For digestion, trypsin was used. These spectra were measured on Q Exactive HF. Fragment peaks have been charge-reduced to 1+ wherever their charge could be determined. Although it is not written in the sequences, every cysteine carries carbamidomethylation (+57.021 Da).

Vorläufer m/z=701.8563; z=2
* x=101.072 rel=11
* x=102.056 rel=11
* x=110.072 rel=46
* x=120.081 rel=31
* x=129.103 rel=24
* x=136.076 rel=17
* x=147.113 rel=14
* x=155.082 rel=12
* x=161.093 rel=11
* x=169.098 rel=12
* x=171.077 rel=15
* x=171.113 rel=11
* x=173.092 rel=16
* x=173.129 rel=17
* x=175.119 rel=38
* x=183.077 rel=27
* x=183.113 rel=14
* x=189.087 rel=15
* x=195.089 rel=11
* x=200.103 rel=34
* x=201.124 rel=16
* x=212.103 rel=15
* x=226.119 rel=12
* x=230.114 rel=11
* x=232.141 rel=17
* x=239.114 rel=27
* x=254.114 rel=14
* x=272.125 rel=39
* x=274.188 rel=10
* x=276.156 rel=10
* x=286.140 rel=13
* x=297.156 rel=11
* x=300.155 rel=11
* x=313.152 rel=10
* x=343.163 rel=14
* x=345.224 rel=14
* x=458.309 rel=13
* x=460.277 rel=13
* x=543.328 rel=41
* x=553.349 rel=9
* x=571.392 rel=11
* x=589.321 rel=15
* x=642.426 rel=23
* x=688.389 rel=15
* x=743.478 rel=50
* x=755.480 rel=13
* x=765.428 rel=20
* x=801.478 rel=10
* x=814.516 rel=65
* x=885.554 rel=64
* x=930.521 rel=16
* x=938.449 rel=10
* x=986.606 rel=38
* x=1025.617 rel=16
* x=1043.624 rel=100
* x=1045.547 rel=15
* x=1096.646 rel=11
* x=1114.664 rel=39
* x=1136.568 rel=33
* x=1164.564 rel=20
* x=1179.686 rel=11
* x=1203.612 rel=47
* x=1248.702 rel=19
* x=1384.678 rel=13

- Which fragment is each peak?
  147.113 is y1, 276.156 is y2, 460.277 is y4, 589.321 is y5, 688.389 is y6, 801.478 is y7, 930.521 is y8, 1045.547 is y9, 1203.612 is y11, 200.103 is b2, 129.103 is y1-H2O, 183.077 is b2-NH3, 239.114 is b3-H2O, 101.072 is immonium Q, 102.056 is immonium E

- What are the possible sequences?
  * AQGTDELVEALEK, probability 99%

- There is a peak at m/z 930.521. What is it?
  Ion y8 is the peak at m/z 930.521: the last 8 residues (ELVEALEK), charge 1+.

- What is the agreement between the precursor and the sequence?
  That is an error of -0.5 ppm, since the calculated m/z is 701.8566.

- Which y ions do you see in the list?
  y1, y2, y4, y5, y6, y7, y8, y9 and y11.

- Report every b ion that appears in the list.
  b2.